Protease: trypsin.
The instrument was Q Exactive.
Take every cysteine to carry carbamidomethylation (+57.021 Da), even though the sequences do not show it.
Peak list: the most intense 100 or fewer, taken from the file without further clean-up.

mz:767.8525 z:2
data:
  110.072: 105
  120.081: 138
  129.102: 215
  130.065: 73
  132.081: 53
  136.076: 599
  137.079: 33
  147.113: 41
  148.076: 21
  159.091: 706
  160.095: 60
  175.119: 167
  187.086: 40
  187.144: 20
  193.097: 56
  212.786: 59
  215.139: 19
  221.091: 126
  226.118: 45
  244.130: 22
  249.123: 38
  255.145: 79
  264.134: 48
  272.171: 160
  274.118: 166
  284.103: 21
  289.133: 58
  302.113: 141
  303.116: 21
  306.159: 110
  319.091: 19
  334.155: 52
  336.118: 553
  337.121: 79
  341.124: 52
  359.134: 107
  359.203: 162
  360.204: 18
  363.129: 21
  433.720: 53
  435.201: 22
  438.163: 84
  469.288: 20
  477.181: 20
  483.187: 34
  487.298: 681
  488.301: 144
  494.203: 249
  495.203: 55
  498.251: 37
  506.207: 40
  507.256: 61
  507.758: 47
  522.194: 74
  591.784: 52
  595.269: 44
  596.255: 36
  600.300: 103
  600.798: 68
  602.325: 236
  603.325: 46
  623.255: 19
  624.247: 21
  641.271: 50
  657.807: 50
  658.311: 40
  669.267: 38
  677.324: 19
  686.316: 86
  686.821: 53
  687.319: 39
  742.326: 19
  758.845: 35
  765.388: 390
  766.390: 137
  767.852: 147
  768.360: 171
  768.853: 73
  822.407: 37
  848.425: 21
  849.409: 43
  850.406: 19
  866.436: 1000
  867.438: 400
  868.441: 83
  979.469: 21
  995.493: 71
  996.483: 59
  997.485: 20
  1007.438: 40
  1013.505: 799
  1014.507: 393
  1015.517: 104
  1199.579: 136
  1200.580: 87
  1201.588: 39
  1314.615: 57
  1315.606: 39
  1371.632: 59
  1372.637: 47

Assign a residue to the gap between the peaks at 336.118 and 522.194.
Between the peaks lies a gap of 186.076, matching tryptophan (W), for which the residue mass is 186.079.

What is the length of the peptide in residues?
12 residues.

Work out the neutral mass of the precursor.
Multiplying (m/z − 1.00728) by 2 gives a neutral mass of 1533.690 Da.

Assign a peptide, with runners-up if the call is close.
YGDWFTYDKSPR (99%)

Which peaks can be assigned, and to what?
175.119 = y1 | 272.171 = y2 | 359.203 = y3 | 487.298 = y4 | 602.325 = y5 | 765.388 = y6 | 866.436 = y7 | 433.720 = y7 2+ | 1013.505 = y8 | 507.256 = y8 2+ | 1199.579 = y9 | 600.300 = y9 2+ | 1314.615 = y10 | 657.807 = y10 2+ | 1371.632 = y11 | 686.316 = y11 2+ | 221.091 = b2 | 336.118 = b3 | 522.194 = b4 | 669.267 = b5 | 255.145 = y2-NH3 | 469.288 = y4-H2O | 848.425 = y7-H2O | 849.409 = y7-NH3 | 995.493 = y8-H2O | 996.483 = y8-NH3 | 498.251 = y8-H2O 2+ | 591.784 = y9-NH3 2+ | 193.097 = a2 | 494.203 = a4 | 641.271 = a5 | 758.845 = parent-H2O 2+ | 767.852 = parent 2+ | 244.130 = internal DK | 249.123 = internal FT | 274.118 = internal DW-CO | 302.113 = internal DW | 306.159 = internal WF-CO | 334.155 = internal WF | 359.134 = internal GDW | 435.201 = internal WFT | 120.081 = Imm-F | 136.076 = Imm-Y | 159.091 = Imm-W | 137.079 = Imm-Y isotope | 160.095 = Imm-W isotope | 303.116 = internal DW isotope | 337.121 = b3 isotope | 360.204 = y3 isotope | 488.301 = y4 isotope | 495.203 = a4 isotope | 507.758 = y8 2+ isotope | 600.798 = y9 2+ isotope | 603.325 = y5 isotope | 658.311 = y10 2+ isotope | 686.821 = y11 2+ isotope | 687.319 = y11 2+ 2nd isotope | 766.390 = y6 isotope | 850.406 = y7-NH3 isotope | 867.438 = y7 isotope | 868.441 = y7 2nd isotope | 997.485 = y8-NH3 isotope | 1014.507 = y8 isotope | 1015.517 = y8 2nd isotope | 1200.580 = y9 isotope | 1201.588 = y9 2nd isotope | 1372.637 = y11 isotope

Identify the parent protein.
Phospholipase B-like (DPMN_083818, A0A9D4BIT9), residues 395 to 406.

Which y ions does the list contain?
y1, y2, y3, y4, y5, y6, y7, y8, y9, y10 and y11.